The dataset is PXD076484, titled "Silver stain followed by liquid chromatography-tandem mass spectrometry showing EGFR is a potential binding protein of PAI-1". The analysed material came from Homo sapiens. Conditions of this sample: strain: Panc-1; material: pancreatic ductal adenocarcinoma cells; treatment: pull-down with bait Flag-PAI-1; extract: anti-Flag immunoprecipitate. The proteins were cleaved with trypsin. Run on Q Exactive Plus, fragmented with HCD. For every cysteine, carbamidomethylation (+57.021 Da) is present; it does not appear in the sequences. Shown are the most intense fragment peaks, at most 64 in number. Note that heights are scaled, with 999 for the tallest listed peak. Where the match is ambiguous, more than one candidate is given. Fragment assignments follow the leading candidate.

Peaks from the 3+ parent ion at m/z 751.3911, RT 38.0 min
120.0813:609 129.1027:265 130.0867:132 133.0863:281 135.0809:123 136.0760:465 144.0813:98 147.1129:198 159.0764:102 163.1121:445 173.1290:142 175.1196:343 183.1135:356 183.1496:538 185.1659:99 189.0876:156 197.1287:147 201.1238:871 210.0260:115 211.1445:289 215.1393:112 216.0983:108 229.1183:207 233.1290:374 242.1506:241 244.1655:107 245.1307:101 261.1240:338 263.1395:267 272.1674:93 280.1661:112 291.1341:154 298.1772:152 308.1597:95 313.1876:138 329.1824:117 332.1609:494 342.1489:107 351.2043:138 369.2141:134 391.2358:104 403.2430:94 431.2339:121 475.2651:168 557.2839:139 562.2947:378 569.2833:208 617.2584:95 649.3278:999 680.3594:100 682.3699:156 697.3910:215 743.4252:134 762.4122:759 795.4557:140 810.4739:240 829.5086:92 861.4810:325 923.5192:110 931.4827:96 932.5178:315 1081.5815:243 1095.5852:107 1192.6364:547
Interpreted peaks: 136.0760 imm(Y), 175.1196 y1, 189.0876 b2, 242.1506 int(LGA), 313.1876 int(GALA), 332.1609 int(APY), 475.2651 y4, 562.2947 y5, 617.2584 b6-H2O, 649.3278 y6, 762.4122 y7, 861.4810 y8, 932.5178 y9, 1095.5852 y10, 1192.6364 y11
Rank 1: STMDSILGALAPYAVLSSSNVR 0.90
Modified residues: none
Formula: C97H162N26O33S
Theoretical neutral mass: 2251.1518 Da
Cleavages seen: 10 of 21
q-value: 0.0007
Species: Homo sapiens
Stretches of unproven order: S1-T2, M3-A11, S19-V21